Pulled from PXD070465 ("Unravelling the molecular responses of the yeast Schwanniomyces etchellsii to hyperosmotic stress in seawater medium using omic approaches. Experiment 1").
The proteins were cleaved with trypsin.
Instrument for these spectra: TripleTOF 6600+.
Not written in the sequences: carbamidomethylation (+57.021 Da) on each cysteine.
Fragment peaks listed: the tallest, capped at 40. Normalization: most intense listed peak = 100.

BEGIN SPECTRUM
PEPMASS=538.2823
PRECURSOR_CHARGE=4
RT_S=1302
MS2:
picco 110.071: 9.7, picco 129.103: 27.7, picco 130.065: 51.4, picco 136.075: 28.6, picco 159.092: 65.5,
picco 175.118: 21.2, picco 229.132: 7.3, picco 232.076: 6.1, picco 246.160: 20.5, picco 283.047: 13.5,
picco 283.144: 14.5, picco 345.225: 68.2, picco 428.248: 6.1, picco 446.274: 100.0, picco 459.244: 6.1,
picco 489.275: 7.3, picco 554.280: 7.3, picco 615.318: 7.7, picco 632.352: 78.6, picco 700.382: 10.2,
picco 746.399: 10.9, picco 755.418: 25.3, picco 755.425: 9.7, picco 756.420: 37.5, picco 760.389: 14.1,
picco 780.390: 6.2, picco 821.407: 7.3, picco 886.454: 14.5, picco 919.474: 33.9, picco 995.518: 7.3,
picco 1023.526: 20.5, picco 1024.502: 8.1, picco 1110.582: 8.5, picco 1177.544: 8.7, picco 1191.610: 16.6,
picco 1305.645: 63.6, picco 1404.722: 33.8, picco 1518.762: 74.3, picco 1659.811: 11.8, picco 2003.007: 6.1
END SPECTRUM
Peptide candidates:
1. KVACIGAWHPANVNWTVAR (confidence 99%)
Intensity explained: 66%
Backbone bonds with an ion: 12 of 18
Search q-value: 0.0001
Observed mass: 2149.100 Da
Residues whose order the peaks leave open: K1-C4, I5-A7, P10-A11
Annotated peaks:
y1 175.118
y2 246.160
y3 345.225
y4 446.274
y5 632.352
y6 746.399
b4 459.244
b7 700.382
b8 886.454
b9 1023.526
b11 1191.610
b12 1305.645
b13 1404.722
b14 1518.762
y2-NH3 229.132
y5-NH3 615.318
y10-NH3 1110.582
internal AC 232.076
imm. H 110.071
imm. W 159.092